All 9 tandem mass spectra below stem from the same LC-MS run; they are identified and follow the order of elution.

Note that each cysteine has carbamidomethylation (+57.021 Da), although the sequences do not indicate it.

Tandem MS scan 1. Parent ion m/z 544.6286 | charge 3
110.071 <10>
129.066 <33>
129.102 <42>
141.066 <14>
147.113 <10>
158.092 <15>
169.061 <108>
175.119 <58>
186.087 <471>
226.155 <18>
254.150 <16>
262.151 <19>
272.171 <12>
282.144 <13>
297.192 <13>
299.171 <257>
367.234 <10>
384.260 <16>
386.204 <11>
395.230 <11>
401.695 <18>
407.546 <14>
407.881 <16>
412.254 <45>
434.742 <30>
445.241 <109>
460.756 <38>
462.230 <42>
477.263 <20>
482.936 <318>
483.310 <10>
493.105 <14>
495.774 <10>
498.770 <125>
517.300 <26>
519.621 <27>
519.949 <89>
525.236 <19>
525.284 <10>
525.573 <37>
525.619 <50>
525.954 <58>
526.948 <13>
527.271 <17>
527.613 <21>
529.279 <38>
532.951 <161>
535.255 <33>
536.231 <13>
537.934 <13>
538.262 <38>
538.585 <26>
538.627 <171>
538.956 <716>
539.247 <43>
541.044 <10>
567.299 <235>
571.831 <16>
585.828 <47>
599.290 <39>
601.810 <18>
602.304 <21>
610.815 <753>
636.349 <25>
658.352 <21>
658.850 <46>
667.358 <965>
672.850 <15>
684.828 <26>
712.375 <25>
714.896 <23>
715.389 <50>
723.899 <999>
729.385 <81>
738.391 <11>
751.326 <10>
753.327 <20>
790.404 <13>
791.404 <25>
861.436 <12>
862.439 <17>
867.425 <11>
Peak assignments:
175.12 y1 +R
462.23 y4 +TGE
599.29 y5 +H
712.38 y6 +L
434.74 y7²⁺ +R
498.77 y8²⁺ +Q
567.30 y9²⁺ +H
610.82 y10²⁺ +S
667.36 y11²⁺ +L
445.24 y11³⁺
723.90 y12²⁺ +L
482.94 y12³⁺
525.62 y13³⁺ +Q
186.09 b2 +GQ
299.17 b3 +L
412.25 b4 +L
636.35 b6 +SH
460.76 b8²⁺ +QR
517.30 b9²⁺ +L
585.83 b10²⁺ +H
729.39 b13²⁺ +TGE
601.81 y10-H2O²⁺
602.30 y10-NH3²⁺
658.35 y11-H2O²⁺
658.85 y11-NH3²⁺
714.90 y12-H2O²⁺
715.39 y12-NH3²⁺
169.06 b2-NH3
282.14 b3-NH3
395.23 b4-NH3
158.09 a2
384.26 a4
538.63 precursor-H2O³⁺
538.96 precursor-NH3³⁺
110.07 immonium H
525.95 y13³⁺ 13C
First choice: GQLLSHQRLHTGER
Estimated confidence: near certain, 99%
Chemical formula: C68H114N26O21
Monoisotopic mass: 1630.8652 Da
Explained intensity: 85%

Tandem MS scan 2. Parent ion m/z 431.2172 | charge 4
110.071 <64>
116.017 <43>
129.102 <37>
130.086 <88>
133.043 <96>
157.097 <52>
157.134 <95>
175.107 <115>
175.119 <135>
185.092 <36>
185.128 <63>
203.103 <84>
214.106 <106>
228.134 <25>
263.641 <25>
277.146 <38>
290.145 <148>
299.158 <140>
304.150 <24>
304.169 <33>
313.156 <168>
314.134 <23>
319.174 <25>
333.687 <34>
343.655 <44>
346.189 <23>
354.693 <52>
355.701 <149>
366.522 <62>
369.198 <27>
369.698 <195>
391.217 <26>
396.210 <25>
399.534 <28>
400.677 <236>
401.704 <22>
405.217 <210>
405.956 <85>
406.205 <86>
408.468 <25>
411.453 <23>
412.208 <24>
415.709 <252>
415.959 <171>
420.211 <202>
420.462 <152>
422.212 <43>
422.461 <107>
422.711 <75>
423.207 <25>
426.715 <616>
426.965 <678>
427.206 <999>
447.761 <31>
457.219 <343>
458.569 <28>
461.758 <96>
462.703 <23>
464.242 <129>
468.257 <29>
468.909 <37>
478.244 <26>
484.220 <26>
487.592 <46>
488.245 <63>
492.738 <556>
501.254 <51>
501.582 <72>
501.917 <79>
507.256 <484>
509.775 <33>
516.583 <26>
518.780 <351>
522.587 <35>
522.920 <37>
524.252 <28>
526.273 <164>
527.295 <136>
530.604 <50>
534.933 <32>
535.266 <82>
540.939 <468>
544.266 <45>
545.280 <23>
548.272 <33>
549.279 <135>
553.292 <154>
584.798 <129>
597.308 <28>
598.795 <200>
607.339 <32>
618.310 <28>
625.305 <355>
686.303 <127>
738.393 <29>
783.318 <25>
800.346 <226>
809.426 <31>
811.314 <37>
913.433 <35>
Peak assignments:
175.12 y1 +R
290.15 y2 +D
427.21 y3 +H
214.11 y3²⁺
526.27 y4 +V
263.64 y4²⁺
686.30 y5 +C
343.66 y5²⁺
800.35 y6 +N
400.68 y6²⁺
913.43 y7 +I
457.22 y7²⁺
492.74 y8²⁺ +A
549.28 y9²⁺ +L
366.52 y9³⁺
412.21 y10³⁺ +H
464.24 y11³⁺ +R
507.26 y12³⁺ +E
540.94 y13³⁺ +T
405.96 y13⁴⁺
203.10 b2 +TT
488.25 b4 +ER
625.31 b5 +H
313.16 b5²⁺
738.39 b6 +L
369.70 b6²⁺
809.43 b7 +A
405.22 b7²⁺
461.76 b8²⁺ +I
518.78 b9²⁺ +N
346.19 b9³⁺
598.80 b10²⁺ +C
399.53 b10³⁺
478.24 b12³⁺ +VH
516.58 b13³⁺ +D
783.32 y6-NH3
484.22 y8-NH3²⁺
185.09 b2-H2O
314.13 b3-H2O
396.21 b7-H2O²⁺
509.78 b9-H2O²⁺
175.11 a2
304.15 a3
597.31 a5
426.72 precursor-H2O⁴⁺
426.97 precursor-NH3⁴⁺
157.13 internal-LA-CO
185.13 internal-LA
228.13 internal-IN
423.21 internal-ERH
110.07 immonium H
133.04 immonium C(cam)
406.21 y13⁴⁺ 13C
First choice: TTERHLAINCVHDR
Estimated confidence: near certain, 99%
Chemical formula: C70H116N26O23S
Monoisotopic mass: 1720.8427 Da
Explained intensity: 73%

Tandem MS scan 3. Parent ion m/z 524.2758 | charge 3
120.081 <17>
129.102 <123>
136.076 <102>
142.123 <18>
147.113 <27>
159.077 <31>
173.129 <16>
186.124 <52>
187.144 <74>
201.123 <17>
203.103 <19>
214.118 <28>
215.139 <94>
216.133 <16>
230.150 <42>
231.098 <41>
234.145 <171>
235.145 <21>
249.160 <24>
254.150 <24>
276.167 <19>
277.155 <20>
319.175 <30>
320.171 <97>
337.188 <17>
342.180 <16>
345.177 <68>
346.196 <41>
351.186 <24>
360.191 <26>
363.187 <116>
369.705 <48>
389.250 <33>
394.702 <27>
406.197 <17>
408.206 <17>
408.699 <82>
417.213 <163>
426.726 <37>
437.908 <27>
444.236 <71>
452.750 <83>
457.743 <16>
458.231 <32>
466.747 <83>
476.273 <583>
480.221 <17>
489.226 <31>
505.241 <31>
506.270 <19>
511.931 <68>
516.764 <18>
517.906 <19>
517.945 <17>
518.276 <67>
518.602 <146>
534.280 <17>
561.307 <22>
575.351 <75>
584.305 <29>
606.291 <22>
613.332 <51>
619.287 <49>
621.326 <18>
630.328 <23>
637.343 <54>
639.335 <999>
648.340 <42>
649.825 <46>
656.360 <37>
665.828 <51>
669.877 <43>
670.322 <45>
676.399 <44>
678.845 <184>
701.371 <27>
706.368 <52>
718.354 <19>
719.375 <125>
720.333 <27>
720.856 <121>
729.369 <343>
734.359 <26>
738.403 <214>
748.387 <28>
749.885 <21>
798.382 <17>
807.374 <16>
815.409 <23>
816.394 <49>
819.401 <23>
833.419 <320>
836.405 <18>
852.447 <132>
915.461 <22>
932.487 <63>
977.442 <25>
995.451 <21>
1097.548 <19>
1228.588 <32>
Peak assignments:
147.11 y1 +K
234.15 y2 +S
363.19 y3 +E
476.27 y4 +L
639.34 y5 +Y
320.17 y5²⁺
738.40 y6 +V
369.71 y6²⁺
852.45 y7 +N
426.73 y7²⁺
1097.55 y10 +SSA
1228.59 y11 +M
678.85 y12²⁺ +K
729.37 y13²⁺ +T
215.14 b2 +IT
561.31 b5 +KMS
648.34 b6 +S
719.38 b7 +A
360.19 b7²⁺
833.42 b8 +N
417.21 b8²⁺
932.49 b9 +V
466.75 b9²⁺
129.10 y1-H2O
216.13 y2-H2O
345.18 y3-H2O
621.33 y5-H2O
720.86 y13-NH3²⁺
630.33 b6-H2O
701.37 b7-H2O
351.19 b7-H2O²⁺
815.41 b8-H2O
816.39 b8-NH3
408.21 b8-H2O²⁺
408.70 b8-NH3²⁺
915.46 b9-NH3
457.74 b9-H2O²⁺
458.23 b9-NH3²⁺
187.14 a2
518.28 precursor-H2O³⁺
518.60 precursor-NH3³⁺
159.08 internal-SA
186.12 internal-NV-CO
214.12 internal-NV
230.15 internal-TK
249.16 internal-YL-CO
277.16 internal-YL
406.20 internal-YLE
136.08 immonium Y
First choice: ITKMSSANVYLESK
Estimated confidence: near certain, 99%
Chemical formula: C68H115N17O23S
Monoisotopic mass: 1569.8072 Da
Explained intensity: 76%

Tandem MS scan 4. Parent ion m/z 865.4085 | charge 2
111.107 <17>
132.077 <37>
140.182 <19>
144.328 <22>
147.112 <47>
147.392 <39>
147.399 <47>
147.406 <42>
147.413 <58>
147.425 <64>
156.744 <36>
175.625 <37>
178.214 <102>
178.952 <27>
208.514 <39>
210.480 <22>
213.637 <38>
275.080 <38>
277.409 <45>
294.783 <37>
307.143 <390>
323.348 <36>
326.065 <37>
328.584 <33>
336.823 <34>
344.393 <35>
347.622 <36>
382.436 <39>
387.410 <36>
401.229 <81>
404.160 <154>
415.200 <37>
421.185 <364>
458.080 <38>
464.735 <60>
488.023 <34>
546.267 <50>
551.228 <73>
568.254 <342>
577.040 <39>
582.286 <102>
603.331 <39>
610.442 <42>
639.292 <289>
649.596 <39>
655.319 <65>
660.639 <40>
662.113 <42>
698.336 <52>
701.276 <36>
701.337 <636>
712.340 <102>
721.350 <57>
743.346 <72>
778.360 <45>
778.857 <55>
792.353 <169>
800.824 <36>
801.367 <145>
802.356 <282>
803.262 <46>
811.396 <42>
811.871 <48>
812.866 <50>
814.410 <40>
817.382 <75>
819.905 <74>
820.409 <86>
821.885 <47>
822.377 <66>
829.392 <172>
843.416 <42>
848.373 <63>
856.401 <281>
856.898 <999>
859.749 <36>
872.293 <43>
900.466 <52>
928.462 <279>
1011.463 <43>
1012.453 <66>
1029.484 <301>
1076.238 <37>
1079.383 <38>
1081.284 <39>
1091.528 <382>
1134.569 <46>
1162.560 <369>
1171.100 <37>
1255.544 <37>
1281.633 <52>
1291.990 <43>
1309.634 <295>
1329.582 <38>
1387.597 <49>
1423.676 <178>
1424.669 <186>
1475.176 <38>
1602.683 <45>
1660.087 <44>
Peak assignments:
147.11 y1 +K
307.14 y2 +C
421.19 y3 +N
568.25 y4 +F
639.29 y5 +A
802.36 y6 +Y
1029.48 y8 +QV
1329.58 y11 +QGD
743.35 y12²⁺ +R
401.23 b3 +PFR
701.34 b6 +QGD
829.39 b7 +Q
415.20 b7²⁺
928.46 b8 +V
464.74 b8²⁺
1091.53 b9 +Y
546.27 b9²⁺
1162.56 b10 +A
1309.63 b11 +F
655.32 b11²⁺
1423.68 b12 +N
712.34 b12²⁺
792.35 b13²⁺ +C
404.16 y3-NH3
551.23 y4-NH3
1012.45 y8-NH3
900.47 a8
1134.57 a10
1281.63 a11
856.40 precursor-H2O²⁺
856.90 precursor-NH3²⁺
275.08 internal-NC
1424.67 b12 13C
First choice: PFRQGDQVYAFNCK
Estimated confidence: near certain, 99%
Chemical formula: C77H112N22O22S
Monoisotopic mass: 1728.8042 Da
Explained intensity: 69%

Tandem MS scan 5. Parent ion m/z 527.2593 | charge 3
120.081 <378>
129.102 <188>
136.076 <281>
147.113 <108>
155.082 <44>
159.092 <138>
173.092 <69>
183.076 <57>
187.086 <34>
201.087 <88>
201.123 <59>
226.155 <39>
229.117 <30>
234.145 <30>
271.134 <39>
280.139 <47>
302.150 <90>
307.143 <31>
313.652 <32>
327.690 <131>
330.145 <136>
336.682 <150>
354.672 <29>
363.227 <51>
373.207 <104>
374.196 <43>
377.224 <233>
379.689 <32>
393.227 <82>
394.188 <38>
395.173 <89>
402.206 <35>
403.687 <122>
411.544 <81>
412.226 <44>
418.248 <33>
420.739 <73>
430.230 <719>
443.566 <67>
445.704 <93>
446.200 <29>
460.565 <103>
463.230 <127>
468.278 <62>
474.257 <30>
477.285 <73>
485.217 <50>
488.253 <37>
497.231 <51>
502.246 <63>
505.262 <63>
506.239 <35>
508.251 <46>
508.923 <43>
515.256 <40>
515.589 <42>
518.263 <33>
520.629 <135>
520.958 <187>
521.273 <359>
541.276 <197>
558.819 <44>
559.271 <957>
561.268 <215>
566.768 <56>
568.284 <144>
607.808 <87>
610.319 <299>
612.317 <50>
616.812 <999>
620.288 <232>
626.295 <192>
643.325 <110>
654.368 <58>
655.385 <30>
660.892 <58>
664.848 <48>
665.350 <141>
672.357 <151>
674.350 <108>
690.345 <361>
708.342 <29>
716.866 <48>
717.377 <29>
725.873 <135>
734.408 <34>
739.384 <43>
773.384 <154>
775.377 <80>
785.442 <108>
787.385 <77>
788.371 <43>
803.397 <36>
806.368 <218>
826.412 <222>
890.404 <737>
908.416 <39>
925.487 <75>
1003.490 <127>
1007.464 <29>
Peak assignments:
147.11 y1 +K
373.21 y3 +PE
430.23 y4 +G
559.27 y5 +E
280.14 y5²⁺
672.36 y6 +I
336.68 y6²⁺
787.39 y7 +D
1007.46 y9 +GY
568.28 y10²⁺ +K
616.81 y11²⁺ +P
411.54 y11³⁺
690.35 y12²⁺ +F
460.57 y12³⁺
725.87 y13²⁺ +A
201.09 b2 +EA
908.42 b8
129.10 y1-H2O
271.13 y5-H2O²⁺
607.81 y11-H2O²⁺
716.87 y13-H2O²⁺
183.08 b2-H2O
330.15 b3-H2O
612.32 b6-H2O
775.38 b7-H2O
890.40 b8-H2O
445.70 b8-H2O²⁺
446.20 b8-NH3²⁺
1003.49 b9-H2O
502.25 b9-H2O²⁺
566.77 b10-H2O²⁺
173.09 a2
155.08 internal-GP
201.12 internal-DI-CO
226.16 internal-PK
229.12 internal-DI
561.27 internal-PKGYD
674.35 internal-PKGYDI
120.08 immonium F
136.08 immonium Y
First choice: EAFPKGYDIEGPEK
Estimated confidence: near certain, 99%
Chemical formula: C72H106N16O24
Monoisotopic mass: 1578.7566 Da
Explained intensity: 58%

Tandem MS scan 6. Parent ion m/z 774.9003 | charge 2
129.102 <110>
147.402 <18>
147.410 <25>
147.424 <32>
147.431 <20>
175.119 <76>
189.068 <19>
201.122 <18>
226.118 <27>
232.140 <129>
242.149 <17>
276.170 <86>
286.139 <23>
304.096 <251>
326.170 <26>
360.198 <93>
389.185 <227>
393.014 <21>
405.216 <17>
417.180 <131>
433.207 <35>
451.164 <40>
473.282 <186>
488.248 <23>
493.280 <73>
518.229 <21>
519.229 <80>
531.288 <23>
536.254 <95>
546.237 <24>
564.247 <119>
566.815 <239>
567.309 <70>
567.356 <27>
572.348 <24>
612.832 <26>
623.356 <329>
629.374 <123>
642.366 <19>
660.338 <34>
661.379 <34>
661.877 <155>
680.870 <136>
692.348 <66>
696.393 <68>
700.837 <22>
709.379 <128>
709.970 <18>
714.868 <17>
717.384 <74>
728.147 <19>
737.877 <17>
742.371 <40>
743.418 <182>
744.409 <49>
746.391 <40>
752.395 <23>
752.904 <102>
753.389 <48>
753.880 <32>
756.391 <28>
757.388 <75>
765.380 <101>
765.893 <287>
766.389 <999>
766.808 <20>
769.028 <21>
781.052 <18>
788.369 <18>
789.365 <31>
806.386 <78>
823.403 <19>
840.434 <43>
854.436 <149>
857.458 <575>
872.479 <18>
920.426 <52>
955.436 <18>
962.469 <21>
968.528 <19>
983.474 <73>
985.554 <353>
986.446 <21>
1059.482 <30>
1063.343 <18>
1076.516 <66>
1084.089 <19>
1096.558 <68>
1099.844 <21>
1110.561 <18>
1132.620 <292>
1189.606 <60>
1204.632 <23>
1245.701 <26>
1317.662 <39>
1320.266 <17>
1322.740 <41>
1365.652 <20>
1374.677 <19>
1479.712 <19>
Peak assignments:
175.12 y1 +R
232.14 y2 +G
360.20 y3 +Q
473.28 y4 +L
572.35 y5 +V
629.37 y6 +G
743.42 y7 +N
857.46 y8 +N
985.55 y9 +K
493.28 y9²⁺
1132.62 y10 +F
566.82 y10²⁺
1245.70 y11 +I
623.36 y11²⁺
680.87 y12²⁺ +D
709.38 y13²⁺ +G
189.07 b2 +MG
304.10 b3 +D
417.18 b4 +I
564.25 b5 +F
692.35 b6 +K
806.39 b7 +N
920.43 b8 +N
1076.52 b10 +GV
1189.61 b11 +L
1317.66 b12 +Q
1374.68 b13 +G
840.43 y8-NH3
968.53 y9-NH3
546.24 b5-H2O
788.37 b7-H2O
789.37 b7-NH3
1059.48 b10-NH3
389.19 a4
536.25 a5
765.89 precursor-H2O²⁺
766.39 precursor-NH3²⁺
242.15 internal-LQ
276.17 internal-FK
286.14 internal-GDI
433.21 internal-GDIF
First choice: MGDIFKNNGVLQGR
Estimated confidence: near certain, 99%
Chemical formula: C66H109N21O20S
Monoisotopic mass: 1547.7878 Da
Explained intensity: 72%

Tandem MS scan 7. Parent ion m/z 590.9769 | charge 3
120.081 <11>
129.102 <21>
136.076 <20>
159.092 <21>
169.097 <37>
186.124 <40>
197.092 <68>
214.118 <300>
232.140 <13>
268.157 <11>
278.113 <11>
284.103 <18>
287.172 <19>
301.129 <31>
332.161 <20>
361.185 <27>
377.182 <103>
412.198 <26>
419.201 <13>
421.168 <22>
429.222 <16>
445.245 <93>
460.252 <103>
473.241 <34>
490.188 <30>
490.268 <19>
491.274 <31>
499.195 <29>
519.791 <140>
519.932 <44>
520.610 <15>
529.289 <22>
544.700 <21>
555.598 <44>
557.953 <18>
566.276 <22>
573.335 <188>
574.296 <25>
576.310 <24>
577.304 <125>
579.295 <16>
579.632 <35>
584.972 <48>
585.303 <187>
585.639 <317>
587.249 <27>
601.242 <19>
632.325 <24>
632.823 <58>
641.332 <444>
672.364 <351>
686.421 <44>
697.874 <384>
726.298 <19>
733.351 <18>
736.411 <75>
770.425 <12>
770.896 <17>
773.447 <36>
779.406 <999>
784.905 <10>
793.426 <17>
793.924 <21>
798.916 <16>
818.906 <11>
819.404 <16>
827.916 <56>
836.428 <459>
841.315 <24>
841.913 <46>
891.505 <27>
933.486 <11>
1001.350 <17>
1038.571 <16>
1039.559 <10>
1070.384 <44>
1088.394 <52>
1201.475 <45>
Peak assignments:
891.51 y7
1038.57 y8 +F
519.79 y8²⁺
577.30 y9²⁺ +D
641.33 y10²⁺ +Q
697.87 y11²⁺ +L
779.41 y12²⁺ +Y
836.43 y13²⁺ +N
557.95 y13³⁺
214.12 b2 +VN
377.18 b3 +Y
490.27 b4 +L
733.35 b6 +QD
129.10 y1-H2O
632.33 y10-H2O²⁺
632.82 y10-NH3²⁺
770.90 y12-NH3²⁺
827.92 y13-NH3²⁺
197.09 b2-NH3
473.24 b4-NH3
186.12 a2
584.97 precursor-H2O³⁺
585.30 precursor-NH3³⁺
278.11 internal-NY
120.08 immonium F
136.08 immonium Y
585.64 precursor-NH3³⁺ 13C
First choice: VNYLQDFPYQRSLK
Estimated confidence: near certain, 99%
Chemical formula: C82H123N21O23
Monoisotopic mass: 1769.9101 Da
Explained intensity: 67%

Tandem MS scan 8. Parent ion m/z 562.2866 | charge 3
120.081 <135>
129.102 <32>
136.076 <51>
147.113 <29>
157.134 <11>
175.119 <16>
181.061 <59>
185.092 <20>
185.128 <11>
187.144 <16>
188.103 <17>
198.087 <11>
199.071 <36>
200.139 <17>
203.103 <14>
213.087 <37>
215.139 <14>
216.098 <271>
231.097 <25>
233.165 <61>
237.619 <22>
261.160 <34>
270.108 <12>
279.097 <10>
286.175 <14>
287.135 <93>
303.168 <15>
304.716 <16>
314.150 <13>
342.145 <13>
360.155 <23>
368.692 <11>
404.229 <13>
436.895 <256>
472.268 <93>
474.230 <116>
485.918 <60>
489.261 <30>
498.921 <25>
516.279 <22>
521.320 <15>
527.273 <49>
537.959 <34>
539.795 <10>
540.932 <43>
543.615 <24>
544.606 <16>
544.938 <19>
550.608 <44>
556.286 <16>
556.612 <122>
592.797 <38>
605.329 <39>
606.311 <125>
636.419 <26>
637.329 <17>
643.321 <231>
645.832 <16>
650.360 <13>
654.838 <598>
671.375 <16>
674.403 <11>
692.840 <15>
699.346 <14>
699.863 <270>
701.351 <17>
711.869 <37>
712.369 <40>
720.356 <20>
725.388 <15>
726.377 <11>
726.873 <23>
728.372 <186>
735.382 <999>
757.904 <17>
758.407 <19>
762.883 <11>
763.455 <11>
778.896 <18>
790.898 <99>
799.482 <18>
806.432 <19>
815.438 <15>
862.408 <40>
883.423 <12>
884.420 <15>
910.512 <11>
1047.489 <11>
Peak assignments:
147.11 y1 +K
521.32 y4 +RFA
650.36 y5 +E
910.51 y7 +FL
592.80 y9²⁺ +NC
643.32 y10²⁺ +T
699.86 y11²⁺ +I
735.38 y12²⁺ +A
216.10 b2 +SQ
287.14 b3 +A
129.10 y1-H2O
200.14 y2-H2O
726.38 y12-H2O²⁺
726.87 y12-NH3²⁺
790.90 y13-NH3²⁺
198.09 b2-H2O
199.07 b2-NH3
270.11 b3-NH3
188.10 a2
556.29 precursor-H2O³⁺
556.61 precursor-NH3³⁺
157.13 internal-AI-CO
185.13 internal-AI
187.14 internal-IT-CO
215.14 internal-IT
233.17 internal-FL-CO
261.16 internal-FL
286.18 internal-AIT
120.08 immonium F
First choice: SQAITNCFLERFAK
Estimated confidence: near certain, 99%
Chemical formula: C74H117N21O22S
Monoisotopic mass: 1683.8403 Da
Explained intensity: 51%
Likely co-fragmented peptide: APVRIVYYDPDVFK, 3+, precursor 561.30. Ions: y5 605.33, b6 636.42, y6 720.36, b7 799.48, y7 883.42

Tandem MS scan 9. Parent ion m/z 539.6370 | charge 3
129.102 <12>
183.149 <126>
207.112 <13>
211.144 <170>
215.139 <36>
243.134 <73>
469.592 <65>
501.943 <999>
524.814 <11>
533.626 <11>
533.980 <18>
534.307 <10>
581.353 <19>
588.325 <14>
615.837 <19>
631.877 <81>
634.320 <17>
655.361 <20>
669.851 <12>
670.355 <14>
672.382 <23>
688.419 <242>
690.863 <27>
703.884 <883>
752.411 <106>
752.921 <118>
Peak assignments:
588.33 y4
655.36 y10²⁺
703.88 y11²⁺ +P
469.59 y11³⁺
752.41 y12²⁺ +P
501.94 y12³⁺
211.14 b2 +IP
183.15 a2
First choice: IPPSYVKMIQVWR
Estimated confidence: very likely, 90%
Chemical formula: C77H121N19O17S
Monoisotopic mass: 1615.8909 Da
Explained intensity: 76%

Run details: Conditions of this sample: run type: standard. Ions fragmented via HCD. Material: synthetic peptides.